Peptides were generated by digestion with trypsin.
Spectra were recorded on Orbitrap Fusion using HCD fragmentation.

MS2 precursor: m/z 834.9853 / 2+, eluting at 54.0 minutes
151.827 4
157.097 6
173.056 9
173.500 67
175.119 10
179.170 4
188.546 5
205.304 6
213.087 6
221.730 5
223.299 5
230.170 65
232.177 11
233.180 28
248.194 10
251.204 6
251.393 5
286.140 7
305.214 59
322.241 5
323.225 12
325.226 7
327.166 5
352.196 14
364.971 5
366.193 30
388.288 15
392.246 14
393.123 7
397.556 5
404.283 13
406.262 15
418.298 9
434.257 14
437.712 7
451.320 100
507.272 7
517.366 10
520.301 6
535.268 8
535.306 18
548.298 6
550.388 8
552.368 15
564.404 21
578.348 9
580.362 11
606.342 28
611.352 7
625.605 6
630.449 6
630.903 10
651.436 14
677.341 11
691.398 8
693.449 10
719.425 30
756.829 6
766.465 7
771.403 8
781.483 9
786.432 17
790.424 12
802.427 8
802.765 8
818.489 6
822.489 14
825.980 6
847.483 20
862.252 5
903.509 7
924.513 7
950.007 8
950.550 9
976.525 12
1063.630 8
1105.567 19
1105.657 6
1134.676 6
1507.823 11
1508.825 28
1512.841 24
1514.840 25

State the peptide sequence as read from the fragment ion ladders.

The precursor m/z of 834.9853 at charge 2+ translates to a neutral mass of 1667.956 Da.

Start at 19.018 (water plus a proton) and follow the y series from the C-terminus:
y1 451.320: +432.302 = K(+304.21)
y2 564.404: +113.084 = L/I
y3 693.449: +129.045 = E
y4 822.489: +129.040 = E
y5 950.550: +128.061 = Q
y6 1063.630: +113.080 = L/I
y7 1134.676: +71.046 = A
The last y ion falls 534.29 short of MH+, which corresponds to tentatively E + T, after taking off the terminal +304.21, order unknown

The b ladder begins at 1.007 (a proton) and is read from the N-terminus:
b1 406.262: +405.255 = T with the terminal +304.21
b2 535.306: +129.044 = E
b3 606.342: +71.036 = A
b4 719.425: +113.083 = L/I
b5 847.483: +128.058 = Q
b6 976.525: +129.042 = E
b7 1105.567: +129.042 = E
Remaining mass between the last b ion and MH+ - H2O: 545.39 = tentatively K(+304.21) + L/I, order unknown

matched_peptide = (+304.21)-TEALQEELK(+304.21); calculated_mass = 1667.959 Da. The masses do not tell L from I, so that choice is not read from the ladders.

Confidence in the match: 0.99
What each peak is: {"y1": 451.320, "whole tag": 305.214, "b4": 719.425, "b3": 606.342, "y2": 564.404, "b5": 847.483, "b7": 1105.567, "b2": 535.306, "b1": 406.262, "y4": 822.489, "b6": 976.525, "y3": 693.449, "a3": 578.348, "y5": 950.550, "y6": 1063.630, "y7": 1134.676, "prec-18(2+)": 825.980}